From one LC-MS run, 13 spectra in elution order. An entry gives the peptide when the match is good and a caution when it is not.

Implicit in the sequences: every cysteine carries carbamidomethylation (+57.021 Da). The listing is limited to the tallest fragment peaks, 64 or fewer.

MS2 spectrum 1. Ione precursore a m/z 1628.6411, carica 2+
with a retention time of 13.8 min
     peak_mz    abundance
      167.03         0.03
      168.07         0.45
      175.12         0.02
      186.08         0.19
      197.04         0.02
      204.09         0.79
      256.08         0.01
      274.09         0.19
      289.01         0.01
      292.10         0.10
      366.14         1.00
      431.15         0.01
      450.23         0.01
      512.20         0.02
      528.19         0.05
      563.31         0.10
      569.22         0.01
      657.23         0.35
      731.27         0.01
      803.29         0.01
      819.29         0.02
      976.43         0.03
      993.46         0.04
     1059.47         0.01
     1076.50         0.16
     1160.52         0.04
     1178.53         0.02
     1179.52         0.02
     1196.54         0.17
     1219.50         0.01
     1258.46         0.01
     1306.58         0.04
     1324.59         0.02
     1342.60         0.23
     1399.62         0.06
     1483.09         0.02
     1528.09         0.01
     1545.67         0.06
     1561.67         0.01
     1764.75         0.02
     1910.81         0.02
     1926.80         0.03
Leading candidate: N(+2262.81)NSDISSTR - 90%
Molecular formula: C124H206N20O80
Annotated peaks: y(1) +R (175.12); y(4) +SST (450.23); y(5) +I (563.31); b(4) (431.15); HexNAc-2H2O oxonium (168.07); HexNAc-H2O oxonium (186.08); HexNAc oxonium (204.09); NeuAc-H2O oxonium (274.09); NeuAc oxonium (292.10); HexHexNAc oxonium (366.14); HexHexNAcFuc oxonium (512.20); Hex2HexNAc oxonium (528.19); HexHexNAcNeuAc oxonium (657.23); Y0 (993.46); Y1 (1196.54); Y1+Fuc (1342.60); Y2 (1399.62); Y2+Fuc (1545.67); Y3 (1561.67)

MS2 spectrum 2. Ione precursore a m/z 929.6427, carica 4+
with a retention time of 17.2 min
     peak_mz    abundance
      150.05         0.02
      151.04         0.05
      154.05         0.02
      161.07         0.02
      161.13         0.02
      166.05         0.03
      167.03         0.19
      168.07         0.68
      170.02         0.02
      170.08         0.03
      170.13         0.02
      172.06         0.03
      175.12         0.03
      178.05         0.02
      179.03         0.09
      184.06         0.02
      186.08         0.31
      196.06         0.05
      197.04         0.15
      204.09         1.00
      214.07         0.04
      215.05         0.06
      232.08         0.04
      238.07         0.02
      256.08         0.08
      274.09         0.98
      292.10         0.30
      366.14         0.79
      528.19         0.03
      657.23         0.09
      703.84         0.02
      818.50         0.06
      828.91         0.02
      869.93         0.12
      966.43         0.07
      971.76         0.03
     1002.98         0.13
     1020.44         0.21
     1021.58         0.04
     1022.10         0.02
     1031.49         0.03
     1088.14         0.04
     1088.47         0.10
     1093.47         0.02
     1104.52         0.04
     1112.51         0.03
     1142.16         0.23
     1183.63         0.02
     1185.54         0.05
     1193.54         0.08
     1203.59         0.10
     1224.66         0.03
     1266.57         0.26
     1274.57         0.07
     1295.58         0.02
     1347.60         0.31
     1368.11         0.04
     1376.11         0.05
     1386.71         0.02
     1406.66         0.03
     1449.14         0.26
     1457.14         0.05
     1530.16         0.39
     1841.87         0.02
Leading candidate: no peptide assigned

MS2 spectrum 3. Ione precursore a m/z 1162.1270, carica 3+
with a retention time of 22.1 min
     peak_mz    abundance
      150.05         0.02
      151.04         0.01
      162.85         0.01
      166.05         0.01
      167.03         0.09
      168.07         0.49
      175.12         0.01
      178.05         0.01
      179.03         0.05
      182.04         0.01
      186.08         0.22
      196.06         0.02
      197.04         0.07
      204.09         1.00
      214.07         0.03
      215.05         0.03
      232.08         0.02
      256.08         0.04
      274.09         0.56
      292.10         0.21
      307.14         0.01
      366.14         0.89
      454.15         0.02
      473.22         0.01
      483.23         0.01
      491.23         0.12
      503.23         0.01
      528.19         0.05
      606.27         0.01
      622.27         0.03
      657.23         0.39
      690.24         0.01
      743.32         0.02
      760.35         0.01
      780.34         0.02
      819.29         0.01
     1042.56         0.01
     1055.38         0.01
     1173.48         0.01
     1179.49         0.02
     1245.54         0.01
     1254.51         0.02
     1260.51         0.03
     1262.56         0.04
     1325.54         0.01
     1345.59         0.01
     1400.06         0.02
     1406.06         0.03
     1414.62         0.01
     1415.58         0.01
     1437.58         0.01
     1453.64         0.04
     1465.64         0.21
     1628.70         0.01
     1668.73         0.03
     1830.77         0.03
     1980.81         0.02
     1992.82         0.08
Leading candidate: LGNWSAMPSCK, glycosylated (about 2232 Da of glycan, composition uncertain), taking the precursor as the M+2 isotope peak - 90%
Annotated peaks: y(2) +CK (307.14); y(4) +PS (491.23); y(5) +M (622.27); y(7) +SA (780.34); b(7) (760.35); y(4)-H2O (473.22); b(7)-NH3 (743.32); HexNAc-2H2O oxonium (168.07); HexNAc-H2O oxonium (186.08); HexNAc oxonium (204.09); HexHexNAc oxonium (366.14); Hex2HexNAc oxonium (528.19); Y1 (1453.64); Y4 (1980.81)

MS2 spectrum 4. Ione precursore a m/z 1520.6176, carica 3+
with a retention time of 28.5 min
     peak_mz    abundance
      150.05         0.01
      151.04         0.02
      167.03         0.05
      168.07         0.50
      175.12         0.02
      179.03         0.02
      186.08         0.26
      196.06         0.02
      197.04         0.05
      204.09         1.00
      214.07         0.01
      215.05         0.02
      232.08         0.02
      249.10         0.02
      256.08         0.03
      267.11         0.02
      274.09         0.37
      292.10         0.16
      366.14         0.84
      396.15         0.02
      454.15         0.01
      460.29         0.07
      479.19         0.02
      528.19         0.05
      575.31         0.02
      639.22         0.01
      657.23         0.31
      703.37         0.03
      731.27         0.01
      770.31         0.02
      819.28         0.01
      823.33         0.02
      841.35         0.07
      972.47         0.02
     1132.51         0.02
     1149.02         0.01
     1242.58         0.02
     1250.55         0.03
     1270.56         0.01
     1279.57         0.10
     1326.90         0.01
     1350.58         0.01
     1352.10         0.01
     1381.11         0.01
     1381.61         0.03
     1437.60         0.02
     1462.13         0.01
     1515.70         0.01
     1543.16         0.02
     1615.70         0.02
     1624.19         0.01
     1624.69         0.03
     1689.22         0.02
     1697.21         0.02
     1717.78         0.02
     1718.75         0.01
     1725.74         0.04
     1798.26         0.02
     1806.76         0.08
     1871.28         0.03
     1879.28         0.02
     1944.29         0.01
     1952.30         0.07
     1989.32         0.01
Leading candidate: EHETCLAPELYNGNYSTTQK, glycosylated (about 2205 Da of glycan, composition uncertain) - 90%
Annotated peaks: b(2) +EH (267.11); b(3) +E (396.15); b(6) +TCL (770.31); b(7) +A (841.35); b(2)-H2O (249.10); b(4)-H2O (479.19); b(5)-H2O (639.22); b(7)-H2O (823.33); HexNAc-2H2O oxonium (168.07); HexNAc-H2O oxonium (186.08); HexNAc oxonium (204.09); NeuAc-H2O oxonium (274.09); NeuAc oxonium (292.10); HexHexNAc oxonium (366.14); Hex2HexNAc oxonium (528.19); HexHexNAcNeuAc oxonium (657.23); Y1++ (1279.57); Y2++ (1381.11); Y3++ (1462.13); Y4++ (1543.16); Y5++ (1624.19); Y2++ iso1 (1381.61); Y5++ iso1 (1624.69)

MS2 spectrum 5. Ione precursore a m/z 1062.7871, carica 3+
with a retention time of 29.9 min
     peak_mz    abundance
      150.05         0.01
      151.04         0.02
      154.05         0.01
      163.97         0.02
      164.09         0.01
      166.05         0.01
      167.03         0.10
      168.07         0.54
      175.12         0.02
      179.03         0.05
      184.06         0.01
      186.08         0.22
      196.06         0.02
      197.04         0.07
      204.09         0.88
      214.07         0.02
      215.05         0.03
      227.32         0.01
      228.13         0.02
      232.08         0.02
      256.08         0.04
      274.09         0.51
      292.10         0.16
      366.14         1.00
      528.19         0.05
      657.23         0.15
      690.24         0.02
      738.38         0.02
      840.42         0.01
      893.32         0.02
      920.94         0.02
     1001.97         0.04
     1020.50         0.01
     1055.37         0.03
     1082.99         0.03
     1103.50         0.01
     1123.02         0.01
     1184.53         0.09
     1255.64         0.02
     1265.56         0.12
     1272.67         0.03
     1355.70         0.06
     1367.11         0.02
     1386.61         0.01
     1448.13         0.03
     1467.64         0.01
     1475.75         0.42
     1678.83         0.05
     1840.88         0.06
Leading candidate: LNVEAAN(+1913.68)WTVR - 90%
Molecular formula: C129H208N22O70
Annotated peaks: y(1) +R (175.12); b(2) +LN (228.13); HexNAc-2H2O oxonium (168.07); HexNAc-H2O oxonium (186.08); HexNAc oxonium (204.09); NeuAc-H2O oxonium (274.09); NeuAc oxonium (292.10); HexHexNAc oxonium (366.14); Hex2HexNAc oxonium (528.19); HexHexNAcNeuAc oxonium (657.23); Y1++ (738.38); Y3++ (920.94); Y4++ (1001.97); Y5++ (1082.99); Y0 (1272.67); Y1 (1475.75); Y2 (1678.83); Y3 (1840.88)

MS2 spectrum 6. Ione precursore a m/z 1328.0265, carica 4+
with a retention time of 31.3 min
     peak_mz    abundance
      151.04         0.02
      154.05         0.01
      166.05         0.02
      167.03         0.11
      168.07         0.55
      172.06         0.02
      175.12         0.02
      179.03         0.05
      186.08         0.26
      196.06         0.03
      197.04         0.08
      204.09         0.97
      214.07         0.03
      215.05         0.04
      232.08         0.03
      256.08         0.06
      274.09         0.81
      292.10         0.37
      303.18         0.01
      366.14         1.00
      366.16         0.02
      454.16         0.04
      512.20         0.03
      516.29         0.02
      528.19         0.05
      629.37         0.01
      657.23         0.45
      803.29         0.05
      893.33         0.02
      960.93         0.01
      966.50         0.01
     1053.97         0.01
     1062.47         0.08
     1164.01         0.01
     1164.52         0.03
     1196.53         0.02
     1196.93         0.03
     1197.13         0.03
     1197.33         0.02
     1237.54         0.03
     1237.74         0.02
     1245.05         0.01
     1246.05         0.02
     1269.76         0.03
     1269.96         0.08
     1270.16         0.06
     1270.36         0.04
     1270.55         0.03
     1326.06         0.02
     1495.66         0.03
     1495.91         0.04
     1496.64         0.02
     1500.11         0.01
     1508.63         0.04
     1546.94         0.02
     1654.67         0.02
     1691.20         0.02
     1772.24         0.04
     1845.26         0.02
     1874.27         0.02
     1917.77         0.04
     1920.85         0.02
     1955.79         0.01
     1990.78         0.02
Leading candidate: QNQCFYNSSYLNVQR plus an N-glycan near 3388 Da; its composition is open - 90%
Annotated peaks: y(1) +R (175.12); y(2) +Q (303.18); y(4) +NV (516.29); y(5) +L (629.37); y(8) +SSY (966.50); HexNAc-2H2O oxonium (168.07); HexNAc-H2O oxonium (186.08); HexNAc oxonium (204.09); NeuAc-H2O oxonium (274.09); NeuAc oxonium (292.10); HexHexNAc oxonium (366.14); Hex2HexNAc oxonium (528.19); HexHexNAcNeuAc oxonium (657.23); Y0++ (960.93); Y1++ (1062.47); Y2++ (1164.01); Y4++ (1326.06); Y0 (1920.85); Y2++ iso1 (1164.52)

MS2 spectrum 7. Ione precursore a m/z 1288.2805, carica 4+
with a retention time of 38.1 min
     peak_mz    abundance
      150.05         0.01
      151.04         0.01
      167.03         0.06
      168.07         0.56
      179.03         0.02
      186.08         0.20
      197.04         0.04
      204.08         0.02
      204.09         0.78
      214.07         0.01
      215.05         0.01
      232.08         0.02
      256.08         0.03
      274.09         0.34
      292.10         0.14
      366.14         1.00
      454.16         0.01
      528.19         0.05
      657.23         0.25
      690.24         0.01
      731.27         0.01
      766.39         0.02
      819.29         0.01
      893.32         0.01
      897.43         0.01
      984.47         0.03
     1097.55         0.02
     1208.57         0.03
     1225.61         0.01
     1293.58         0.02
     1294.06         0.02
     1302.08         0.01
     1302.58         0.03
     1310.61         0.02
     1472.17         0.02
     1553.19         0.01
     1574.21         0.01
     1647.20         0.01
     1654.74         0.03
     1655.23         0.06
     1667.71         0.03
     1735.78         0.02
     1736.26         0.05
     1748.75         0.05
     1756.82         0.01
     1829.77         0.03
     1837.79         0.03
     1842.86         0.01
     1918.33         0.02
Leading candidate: TLN(+2935.04)QSSDELQLSMGNAMFVK selected as M+2 - 90%
Molecular formula: C205H335N33O114S2
Annotated peaks: y(7) (766.39); y(8) +M (897.43); y(9) +S (984.47); y(10) +L (1097.55); y(11) +Q (1225.61); y(16) (1756.82); y(11)-NH3 (1208.57); HexNAc-2H2O oxonium (168.07); HexNAc-H2O oxonium (186.08); HexNAc oxonium (204.09); NeuAc-H2O oxonium (274.09); NeuAc oxonium (292.10); HexHexNAc oxonium (366.14); Hex2HexNAc oxonium (528.19); HexHexNAcNeuAc oxonium (657.23); Y4++ (1472.17); Y5++ (1553.19)

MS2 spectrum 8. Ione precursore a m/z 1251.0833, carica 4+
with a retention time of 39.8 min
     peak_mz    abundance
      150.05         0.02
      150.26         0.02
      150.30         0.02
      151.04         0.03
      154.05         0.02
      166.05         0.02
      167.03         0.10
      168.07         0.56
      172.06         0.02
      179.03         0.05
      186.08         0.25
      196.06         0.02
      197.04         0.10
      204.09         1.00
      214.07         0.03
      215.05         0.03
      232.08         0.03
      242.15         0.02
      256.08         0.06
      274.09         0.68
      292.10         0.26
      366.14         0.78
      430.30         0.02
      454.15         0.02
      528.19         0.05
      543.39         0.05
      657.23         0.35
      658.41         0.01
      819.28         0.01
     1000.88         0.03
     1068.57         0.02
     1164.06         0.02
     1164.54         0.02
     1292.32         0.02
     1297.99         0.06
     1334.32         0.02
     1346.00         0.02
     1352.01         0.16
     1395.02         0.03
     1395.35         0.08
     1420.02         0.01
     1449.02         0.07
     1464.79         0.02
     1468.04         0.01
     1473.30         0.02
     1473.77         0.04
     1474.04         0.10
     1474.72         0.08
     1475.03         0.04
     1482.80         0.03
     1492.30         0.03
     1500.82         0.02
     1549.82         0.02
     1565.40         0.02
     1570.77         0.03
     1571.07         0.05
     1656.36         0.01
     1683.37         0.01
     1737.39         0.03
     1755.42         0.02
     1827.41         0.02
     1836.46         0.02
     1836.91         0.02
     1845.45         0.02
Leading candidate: unidentified

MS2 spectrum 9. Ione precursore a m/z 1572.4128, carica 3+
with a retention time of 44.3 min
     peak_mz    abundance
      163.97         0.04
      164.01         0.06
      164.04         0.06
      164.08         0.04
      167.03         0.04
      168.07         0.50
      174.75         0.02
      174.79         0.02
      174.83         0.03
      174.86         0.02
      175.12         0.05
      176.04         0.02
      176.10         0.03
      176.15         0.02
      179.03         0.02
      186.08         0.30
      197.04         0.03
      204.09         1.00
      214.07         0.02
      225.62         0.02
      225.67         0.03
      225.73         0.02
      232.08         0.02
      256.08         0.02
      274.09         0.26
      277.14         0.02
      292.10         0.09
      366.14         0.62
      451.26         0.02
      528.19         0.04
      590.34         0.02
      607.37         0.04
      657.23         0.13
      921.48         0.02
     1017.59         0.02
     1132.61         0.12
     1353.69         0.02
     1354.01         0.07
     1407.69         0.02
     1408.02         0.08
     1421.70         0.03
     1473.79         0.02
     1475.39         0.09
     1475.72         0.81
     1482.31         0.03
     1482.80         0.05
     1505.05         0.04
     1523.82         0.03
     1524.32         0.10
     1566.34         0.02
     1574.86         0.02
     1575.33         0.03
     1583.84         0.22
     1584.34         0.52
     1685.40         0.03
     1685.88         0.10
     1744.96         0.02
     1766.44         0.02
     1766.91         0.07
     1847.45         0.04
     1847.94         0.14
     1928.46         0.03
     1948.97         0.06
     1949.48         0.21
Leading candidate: LSLHRPALEDLLLGSEAN(+1751.62)LTCTLTGLR - 90%
Molecular formula: C195H328N42O89S
Annotated peaks: y(1) +R (175.12); y(8) (921.48); b(4) (451.26); b(5) +R (607.37); b(9) (1017.59); b(10) +D (1132.61); b(16) (1744.96); y(14)-NH3 (1475.72); b(5)-NH3 (590.34); HexNAc-2H2O oxonium (168.07); HexNAc-H2O oxonium (186.08); HexNAc oxonium (204.09); NeuAc-H2O oxonium (274.09); NeuAc oxonium (292.10); HexHexNAc oxonium (366.14); Hex2HexNAc oxonium (528.19); HexHexNAcNeuAc oxonium (657.23); Y0++ (1482.31); Y1++ (1583.84); Y2++ (1685.40); Y4++ (1847.45); Y5++ (1928.46); Y0++ iso1 (1482.80); Y1++ iso1 (1584.34); Y4++ iso1 (1847.94)

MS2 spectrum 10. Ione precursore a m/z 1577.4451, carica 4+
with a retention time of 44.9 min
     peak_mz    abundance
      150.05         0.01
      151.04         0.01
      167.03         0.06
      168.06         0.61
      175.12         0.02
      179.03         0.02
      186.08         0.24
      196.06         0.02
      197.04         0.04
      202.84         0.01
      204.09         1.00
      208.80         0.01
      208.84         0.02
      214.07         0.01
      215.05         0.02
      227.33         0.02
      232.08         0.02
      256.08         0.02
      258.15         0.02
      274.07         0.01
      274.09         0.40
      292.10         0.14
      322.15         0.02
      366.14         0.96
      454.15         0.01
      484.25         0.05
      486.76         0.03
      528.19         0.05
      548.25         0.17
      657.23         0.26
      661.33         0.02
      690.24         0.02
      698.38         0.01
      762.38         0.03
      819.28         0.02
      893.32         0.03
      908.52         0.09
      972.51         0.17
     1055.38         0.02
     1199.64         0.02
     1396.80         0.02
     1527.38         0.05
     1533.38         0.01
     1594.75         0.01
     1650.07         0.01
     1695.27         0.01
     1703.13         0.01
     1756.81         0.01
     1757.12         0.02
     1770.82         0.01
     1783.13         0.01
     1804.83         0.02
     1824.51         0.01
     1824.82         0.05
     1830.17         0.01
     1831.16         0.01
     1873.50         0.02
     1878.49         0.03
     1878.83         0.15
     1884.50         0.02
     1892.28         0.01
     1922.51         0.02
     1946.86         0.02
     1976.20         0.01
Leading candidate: no confident match

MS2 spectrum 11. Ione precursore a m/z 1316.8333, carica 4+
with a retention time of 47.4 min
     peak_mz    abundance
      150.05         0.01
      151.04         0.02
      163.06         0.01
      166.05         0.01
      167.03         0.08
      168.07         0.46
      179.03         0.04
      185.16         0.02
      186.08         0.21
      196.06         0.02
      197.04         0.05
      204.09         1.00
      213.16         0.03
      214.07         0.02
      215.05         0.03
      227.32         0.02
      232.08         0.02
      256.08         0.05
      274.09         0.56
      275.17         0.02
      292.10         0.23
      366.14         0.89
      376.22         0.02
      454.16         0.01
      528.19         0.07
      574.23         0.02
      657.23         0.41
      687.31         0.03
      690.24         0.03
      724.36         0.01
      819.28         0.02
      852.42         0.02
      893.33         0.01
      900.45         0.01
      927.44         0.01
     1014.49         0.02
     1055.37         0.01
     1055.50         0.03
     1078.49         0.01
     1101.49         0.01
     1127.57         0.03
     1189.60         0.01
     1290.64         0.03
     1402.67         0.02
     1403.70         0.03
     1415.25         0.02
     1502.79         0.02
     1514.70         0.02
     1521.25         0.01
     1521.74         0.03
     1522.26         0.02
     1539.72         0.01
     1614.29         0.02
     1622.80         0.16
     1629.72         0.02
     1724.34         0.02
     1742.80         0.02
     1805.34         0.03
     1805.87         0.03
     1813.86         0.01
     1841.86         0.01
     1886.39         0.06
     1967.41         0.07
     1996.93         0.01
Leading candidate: IVLDPSGSMNIYLVLDGSDSIGASNFTGAK, glycosylated (about 2223 Da of glycan, composition uncertain) - 90%
Annotated peaks: y(3) +GAK (275.17); y(4) +T (376.22); y(7) +SNF (724.36); y(9) +GA (852.42); y(16) (1539.72); b(2) +IV (213.16); b(9) (900.45); b(10) +N (1014.49); b(11) +I (1127.57); b(12) +Y (1290.64); b(14) +LV (1502.79); a(2) (185.16); HexNAc-2H2O oxonium (168.07); HexNAc-H2O oxonium (186.08); HexNAc oxonium (204.09); HexHexNAc oxonium (366.14); Hex2HexNAc oxonium (528.19); Y0++ (1521.25); Y1++ (1622.80); Y2++ (1724.34); Y4++ (1886.39); Y5++ (1967.41); int. PSGSMN (574.23); Y0++ iso1 (1521.74)

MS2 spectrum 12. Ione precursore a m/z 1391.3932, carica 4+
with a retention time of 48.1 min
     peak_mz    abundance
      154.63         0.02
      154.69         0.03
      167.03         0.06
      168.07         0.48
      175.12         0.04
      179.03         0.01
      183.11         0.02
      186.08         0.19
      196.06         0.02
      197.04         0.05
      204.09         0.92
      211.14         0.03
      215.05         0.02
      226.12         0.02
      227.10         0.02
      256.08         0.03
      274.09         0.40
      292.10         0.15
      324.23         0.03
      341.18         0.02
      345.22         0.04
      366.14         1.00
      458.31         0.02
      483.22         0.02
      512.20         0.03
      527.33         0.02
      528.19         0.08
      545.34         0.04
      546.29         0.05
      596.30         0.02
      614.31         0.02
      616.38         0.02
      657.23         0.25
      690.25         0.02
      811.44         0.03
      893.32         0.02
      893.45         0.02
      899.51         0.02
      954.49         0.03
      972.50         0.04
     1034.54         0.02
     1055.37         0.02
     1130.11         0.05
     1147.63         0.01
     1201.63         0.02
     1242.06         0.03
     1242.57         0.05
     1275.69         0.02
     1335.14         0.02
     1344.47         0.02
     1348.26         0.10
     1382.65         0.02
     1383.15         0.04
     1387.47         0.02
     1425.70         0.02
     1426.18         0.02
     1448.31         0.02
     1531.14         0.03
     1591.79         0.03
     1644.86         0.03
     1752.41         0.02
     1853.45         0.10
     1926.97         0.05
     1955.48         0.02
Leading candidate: no reliable match

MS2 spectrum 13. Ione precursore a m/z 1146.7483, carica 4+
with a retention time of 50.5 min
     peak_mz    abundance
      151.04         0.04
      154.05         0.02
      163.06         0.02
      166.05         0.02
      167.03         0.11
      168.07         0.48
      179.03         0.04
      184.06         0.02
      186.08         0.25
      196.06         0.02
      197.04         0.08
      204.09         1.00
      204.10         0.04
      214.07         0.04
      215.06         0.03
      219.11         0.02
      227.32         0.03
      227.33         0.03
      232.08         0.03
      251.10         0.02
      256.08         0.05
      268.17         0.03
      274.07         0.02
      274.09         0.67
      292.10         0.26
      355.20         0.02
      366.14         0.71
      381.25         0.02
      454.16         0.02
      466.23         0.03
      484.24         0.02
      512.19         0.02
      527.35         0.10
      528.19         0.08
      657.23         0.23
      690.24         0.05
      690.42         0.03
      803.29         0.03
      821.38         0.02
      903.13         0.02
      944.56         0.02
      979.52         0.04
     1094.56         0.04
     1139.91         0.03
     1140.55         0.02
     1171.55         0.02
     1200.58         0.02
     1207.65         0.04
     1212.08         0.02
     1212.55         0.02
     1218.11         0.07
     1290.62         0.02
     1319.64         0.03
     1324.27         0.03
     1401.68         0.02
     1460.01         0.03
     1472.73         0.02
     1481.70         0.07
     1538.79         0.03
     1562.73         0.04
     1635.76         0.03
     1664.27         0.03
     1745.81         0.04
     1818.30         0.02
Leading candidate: AFITN(+2350.83)FSMIIDGMTYPGIIK selected as M+1 - 90%
Molecular formula: C194H308N28O93S2
Annotated peaks: y(5) (527.35); y(6) +Y (690.42); y(9) +GMT (979.52); y(10) +D (1094.56); y(11) +I (1207.65); y(14) +SMI (1538.79); b(2) +AF (219.11); HexNAc-2H2O oxonium (168.07); HexNAc-H2O oxonium (186.08); HexNAc oxonium (204.09); NeuAc-H2O oxonium (274.09); NeuAc oxonium (292.10); HexHexNAc oxonium (366.14); HexHexNAcFuc oxonium (512.19); Hex2HexNAc oxonium (528.19); HexHexNAcNeuAc oxonium (657.23); Y1++ (1218.11); Y2++ (1319.64); Y4++ (1481.70); Y5++ (1562.73); int. PGI (268.17); int. PGII (381.25)

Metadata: Experimental condition: material: plasma. The protease used was trypsin. Fragmentation mode: HCD.